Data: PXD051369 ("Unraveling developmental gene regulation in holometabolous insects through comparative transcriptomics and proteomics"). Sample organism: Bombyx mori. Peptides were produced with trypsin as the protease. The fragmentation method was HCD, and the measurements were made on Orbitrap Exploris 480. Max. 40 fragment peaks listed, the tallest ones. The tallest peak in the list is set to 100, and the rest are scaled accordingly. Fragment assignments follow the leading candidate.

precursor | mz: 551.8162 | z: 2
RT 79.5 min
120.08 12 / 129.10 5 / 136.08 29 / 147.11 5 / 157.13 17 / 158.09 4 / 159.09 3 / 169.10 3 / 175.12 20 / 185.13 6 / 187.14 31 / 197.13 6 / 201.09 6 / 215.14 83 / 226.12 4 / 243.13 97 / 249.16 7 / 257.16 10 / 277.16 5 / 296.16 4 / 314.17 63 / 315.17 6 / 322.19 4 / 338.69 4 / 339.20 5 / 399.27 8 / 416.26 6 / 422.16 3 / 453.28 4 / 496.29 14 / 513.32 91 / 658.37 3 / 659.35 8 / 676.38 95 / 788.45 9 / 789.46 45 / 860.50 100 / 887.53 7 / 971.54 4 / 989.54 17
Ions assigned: imm Y (136.08) | int(AI-28) (157.13) | y1-17 (158.09) | int(PA) (169.10) | y1 (175.12) | int(AI) (185.13) | int(EA) (201.09) | a2 (215.14) | int(PAG) (226.12) | b2 (243.13) | int(IY-28) (249.16) | y5^2+ (257.16) | int(IY) (277.16) | b3-18 (296.16) | b3 (314.17) | y6^2+ (338.69) | int(PAGL) (339.20) | y4 (416.26) | y5-17 (496.29) | y5 (513.32) | y6-17 (659.35) | y6 (676.38) | y7 (789.46) | y8 (860.50) | y9-18 (971.54) | y9 (989.54)
Interpretation: LEAIYPAGLR
Confidence: 99%
Molecular formula: C51H83N13O14
Error: -0.4 ppm
Backbone bonds with an ion: 7 of 9
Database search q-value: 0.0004
Species: Bombyx mori
Precursor neutral mass: 1101.618 Da
Order not shown by the fragments: A7-L9